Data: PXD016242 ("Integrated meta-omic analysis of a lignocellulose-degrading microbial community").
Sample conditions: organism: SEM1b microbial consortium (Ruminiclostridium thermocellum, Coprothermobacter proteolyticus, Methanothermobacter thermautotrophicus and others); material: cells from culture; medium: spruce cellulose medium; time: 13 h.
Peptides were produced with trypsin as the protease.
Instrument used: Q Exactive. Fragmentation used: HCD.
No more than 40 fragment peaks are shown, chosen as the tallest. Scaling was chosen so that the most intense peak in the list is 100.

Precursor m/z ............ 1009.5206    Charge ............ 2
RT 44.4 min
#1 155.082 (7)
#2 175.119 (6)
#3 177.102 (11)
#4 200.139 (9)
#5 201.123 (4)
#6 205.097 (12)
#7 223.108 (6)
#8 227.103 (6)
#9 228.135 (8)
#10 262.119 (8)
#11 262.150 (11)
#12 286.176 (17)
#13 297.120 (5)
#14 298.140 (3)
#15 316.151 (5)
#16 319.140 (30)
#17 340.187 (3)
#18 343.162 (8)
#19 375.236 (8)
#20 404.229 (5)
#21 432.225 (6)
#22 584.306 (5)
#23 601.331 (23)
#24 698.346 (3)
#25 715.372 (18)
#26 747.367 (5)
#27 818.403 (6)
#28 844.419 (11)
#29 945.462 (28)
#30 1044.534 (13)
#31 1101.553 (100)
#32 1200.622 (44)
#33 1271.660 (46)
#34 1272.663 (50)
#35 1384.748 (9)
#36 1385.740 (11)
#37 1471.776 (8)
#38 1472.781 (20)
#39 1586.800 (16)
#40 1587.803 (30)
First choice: GFNIDSLAVGVTENPEISR
Posterior probability: 90%
Modified residues: none
Molecular formula: C87H140N24O31
Monoisotopic mass: 2017.0116 Da
Explained intensity: 91%
Organism: Acetivibrio thermocellus
Measured neutral mass: 2017.027 Da
Fragment matches: 175.119 -> y1; 262.150 -> y2; 375.236 -> y3; 601.331 -> y5; 715.372 -> y6; 844.419 -> y7; 945.462 -> y8; 1044.534 -> y9; 1101.553 -> y10; 1200.622 -> y11; 1271.660 -> y12; 1384.748 -> y13; 1471.776 -> y14; 1586.800 -> y15; 205.097 -> b2; 319.140 -> b3; 432.225 -> b4; 747.367 -> b7; 818.403 -> b8; 584.306 -> y5-NH3; 698.346 -> y6-NH3; 177.102 -> a2; 404.229 -> a4; 200.139 -> NI-CO internal; 201.123 -> SL internal; 227.103 -> PE internal; 228.135 -> NI internal; 262.119 -> FN internal; 298.140 -> IDS-H2O internal; 316.151 -> IDS internal; 340.187 -> PEI internal; 343.162 -> NID internal; 1272.663 -> y12 13C; 1385.740 -> y13 13C; 1587.803 -> y15 13C